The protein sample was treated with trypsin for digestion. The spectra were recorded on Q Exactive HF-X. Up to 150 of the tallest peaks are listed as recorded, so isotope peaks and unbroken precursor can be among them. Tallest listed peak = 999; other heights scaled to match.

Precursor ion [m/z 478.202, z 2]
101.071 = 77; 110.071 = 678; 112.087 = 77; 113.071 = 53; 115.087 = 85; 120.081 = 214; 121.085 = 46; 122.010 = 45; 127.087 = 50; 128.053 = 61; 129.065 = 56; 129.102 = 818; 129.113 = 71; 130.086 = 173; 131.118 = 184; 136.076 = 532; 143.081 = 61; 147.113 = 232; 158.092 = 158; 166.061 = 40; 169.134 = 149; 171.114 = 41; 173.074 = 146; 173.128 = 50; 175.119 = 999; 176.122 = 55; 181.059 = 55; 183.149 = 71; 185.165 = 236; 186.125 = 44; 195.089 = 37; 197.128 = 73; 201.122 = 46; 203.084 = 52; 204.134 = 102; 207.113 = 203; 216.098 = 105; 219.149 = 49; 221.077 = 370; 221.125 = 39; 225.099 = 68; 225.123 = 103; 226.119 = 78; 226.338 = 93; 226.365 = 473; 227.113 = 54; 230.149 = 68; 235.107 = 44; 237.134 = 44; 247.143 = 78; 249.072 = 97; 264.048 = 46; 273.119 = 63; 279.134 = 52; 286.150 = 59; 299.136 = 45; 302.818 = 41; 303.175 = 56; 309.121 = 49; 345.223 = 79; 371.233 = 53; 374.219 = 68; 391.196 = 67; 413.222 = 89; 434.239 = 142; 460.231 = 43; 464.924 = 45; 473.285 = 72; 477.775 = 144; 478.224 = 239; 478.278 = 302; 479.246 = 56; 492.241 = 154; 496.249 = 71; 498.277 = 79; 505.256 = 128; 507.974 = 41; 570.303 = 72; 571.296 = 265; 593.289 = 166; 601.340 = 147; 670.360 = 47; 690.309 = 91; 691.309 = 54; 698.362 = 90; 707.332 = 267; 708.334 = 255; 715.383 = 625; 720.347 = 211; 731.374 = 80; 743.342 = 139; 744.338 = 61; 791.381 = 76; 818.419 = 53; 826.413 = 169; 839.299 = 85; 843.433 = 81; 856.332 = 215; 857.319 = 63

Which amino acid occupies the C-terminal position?
Arginine, written R.

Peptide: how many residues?
Residue count: 8.

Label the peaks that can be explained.
175.119 y1 +R
391.196 y3 +TD
492.241 y4 +T
593.289 y5 +T
707.332 y6 +N
856.332 y7 +C(+45.99)
249.072 b2 +VC(+45.99)
158.092 y1-NH3
273.119 y2-NH3
690.309 y6-NH3
839.299 y7-NH3
221.077 a2
112.087 immonium R-NH3
129.113 immonium R
176.122 y1 iso1
691.309 y6-NH3 iso1

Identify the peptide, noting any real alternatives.
VC(+45.99)NTTTDR (99%)

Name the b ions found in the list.
b2.

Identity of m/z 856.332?
Peak at m/z 856.332, assigned y7: the last 7 residues (CNTTTDR), charge 1+.

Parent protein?
Inositol 1,4,5-trisphosphate-gated calcium channel ITPR2 (ITPR2, Q14571), residues 1461 to 1468.

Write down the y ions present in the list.
y1, y3, y4, y5, y6 and y7.